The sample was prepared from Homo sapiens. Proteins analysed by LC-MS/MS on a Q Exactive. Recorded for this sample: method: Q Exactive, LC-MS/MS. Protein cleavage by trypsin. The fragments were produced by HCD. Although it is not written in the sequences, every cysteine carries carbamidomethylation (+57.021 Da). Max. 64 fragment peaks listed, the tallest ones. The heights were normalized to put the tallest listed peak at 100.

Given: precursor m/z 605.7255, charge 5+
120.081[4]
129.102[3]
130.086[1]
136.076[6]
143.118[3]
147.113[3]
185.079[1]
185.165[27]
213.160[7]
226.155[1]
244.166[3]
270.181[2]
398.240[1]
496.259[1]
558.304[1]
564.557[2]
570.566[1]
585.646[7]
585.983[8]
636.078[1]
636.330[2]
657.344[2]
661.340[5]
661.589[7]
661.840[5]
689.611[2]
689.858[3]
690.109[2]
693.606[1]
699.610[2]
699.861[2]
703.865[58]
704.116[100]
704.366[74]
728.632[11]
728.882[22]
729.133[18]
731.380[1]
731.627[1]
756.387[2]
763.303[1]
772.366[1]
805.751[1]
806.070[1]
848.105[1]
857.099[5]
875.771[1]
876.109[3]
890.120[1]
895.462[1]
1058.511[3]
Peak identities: y1 +K (147.113) | y2 +P (244.166) | y4 +PG (398.240) | y12(2+) (728.882) | y15(3+) +QVA (585.646) | b2 +LV (213.160) | b3 +G (270.181) | b13(2+) (699.861) | y1-18 (129.102) | y1-17 (130.086) | y2-18 (226.155) | a2 (185.165) | Imm-Y (136.076) | y15(3+)+i (585.983)
Likeliest peptide: LVGLTGTREEVDQVARAYRVYYSPGPK, 90%
Calculated monoisotopic mass: 3023.5829 Da
Mass error: +2.7 ppm
Matched intensity: 22%
Bond coverage: 8 of 26
Species: Homo sapiens
Precursor neutral mass: 3023.591 Da
Stretches of unproven order: L1-V2, L4-D12, V14-A15, R16-S23, P24-G25